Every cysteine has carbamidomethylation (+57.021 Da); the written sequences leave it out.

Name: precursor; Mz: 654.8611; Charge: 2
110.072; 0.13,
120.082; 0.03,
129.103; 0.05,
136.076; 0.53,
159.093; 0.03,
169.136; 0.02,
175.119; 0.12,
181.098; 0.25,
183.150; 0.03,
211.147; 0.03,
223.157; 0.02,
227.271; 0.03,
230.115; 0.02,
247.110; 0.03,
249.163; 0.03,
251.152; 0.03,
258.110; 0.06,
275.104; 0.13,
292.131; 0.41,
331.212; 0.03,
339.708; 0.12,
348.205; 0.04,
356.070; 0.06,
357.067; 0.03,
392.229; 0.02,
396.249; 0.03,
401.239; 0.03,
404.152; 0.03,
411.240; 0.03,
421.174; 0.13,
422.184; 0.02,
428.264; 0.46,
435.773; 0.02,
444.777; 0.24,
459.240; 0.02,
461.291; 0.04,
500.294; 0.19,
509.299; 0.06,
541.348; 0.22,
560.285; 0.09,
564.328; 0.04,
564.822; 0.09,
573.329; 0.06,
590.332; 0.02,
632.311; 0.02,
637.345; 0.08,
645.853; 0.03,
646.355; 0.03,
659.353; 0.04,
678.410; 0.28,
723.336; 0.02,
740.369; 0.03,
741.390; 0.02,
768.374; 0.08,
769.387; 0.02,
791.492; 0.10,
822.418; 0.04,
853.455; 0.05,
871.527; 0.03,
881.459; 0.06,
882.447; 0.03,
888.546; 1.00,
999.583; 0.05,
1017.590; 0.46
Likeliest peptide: YQEPLHLPGVR (99%)
Monoisotopic mass: 1307.6986 Da; Precursor error: +6.9 ppm; Backbone bonds with an ion: 9 of 10; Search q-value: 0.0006; Source protein: Propionyl-CoA carboxylase alpha chain, mitochondrial (PCCA, P05165); Protein positions: 420-430; Protein's organism: Homo sapiens; Neutral mass: 1307.708 Da
Marked peaks: y8 at 888.546; immonium Y at 136.076; y4 at 428.264; y9 at 1017.590; b2 at 292.131; y6 at 678.410; y8 2+ at 444.777; y5 at 541.348; y9-H2O 2+ at 500.294; b3 at 421.174; immonium H at 110.072; b2-NH3 at 275.104; y1 at 175.119; y6 2+ at 339.708; y7 at 791.492; b6 at 768.374; y9 2+ at 509.299; int. QE at 258.110; b7 at 881.459; y10 2+ at 573.329; y9-H2O at 999.583; int. PLH at 348.205; int. PLHL at 461.291; y10-H2O 2+ at 564.328; int. PL-CO at 183.150; int. PL at 211.147; precursor-H2O 2+ 13C at 646.355; y4-NH3 at 411.240; y7 2+ at 396.249; y8-NH3 at 871.527; precursor-H2O 2+ at 645.853; int. LH at 251.152; y3 at 331.212; int. QE-CO at 230.115; int. LH-CO at 223.157

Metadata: The sample material stems from Homo sapiens. Proteins were digested with trypsin. How were the spectra acquired? On Q Exactive, using HCD.